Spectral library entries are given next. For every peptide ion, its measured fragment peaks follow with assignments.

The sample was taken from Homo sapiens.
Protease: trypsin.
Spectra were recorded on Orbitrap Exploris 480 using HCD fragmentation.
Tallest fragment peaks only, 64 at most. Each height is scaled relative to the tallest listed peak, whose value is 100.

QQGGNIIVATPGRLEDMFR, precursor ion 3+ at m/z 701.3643
120.081 12 imm F
128.082 11
129.065 17
129.102 14
136.076 6
143.118 4
146.092 21
173.129 7
175.119 23 y1
183.149 5
200.139 7
211.119 12
212.102 8
223.071 5
227.175 6 int. II
229.092 18 int. GGN
239.113 20 b2-H2O
240.097 28 b2-NH3
257.126 8 b2
297.118 17 b3-NH3
342.175 8 int. GGNI
354.140 8 b4-NH3
423.161 11
451.155 10
453.226 51 y3
468.181 27 b5-NH3
536.247 6
552.270 9 y9-NH3++
560.779 20 y9++
564.241 5
568.254 7 y4
580.277 9 b6-H2O
581.267 36 b6-NH3
582.261 9
611.305 15 y10++
646.822 40 y11++
649.325 6
652.679 6
662.357 6
689.688 18
690.021 25
693.367 6 b7-H2O
695.361 80 prec-H2O+++
696.357 100 y12++
752.899 84 y13++
757.891 13
758.395 13
809.443 24 y14++
810.428 12
816.424 11 b16-H2O++
866.463 8 y15++
866.954 9
894.969 13 y16++
914.975 6 y17-NH3++
923.484 81 y17++
939.483 7
978.995 5 y18-NH3++
987.523 5
1052.577 7
1103.533 17 y9-NH3
1104.512 9
1204.552 6
1275.618 6 y11-NH3
1393.729 9
P(correct): 0.99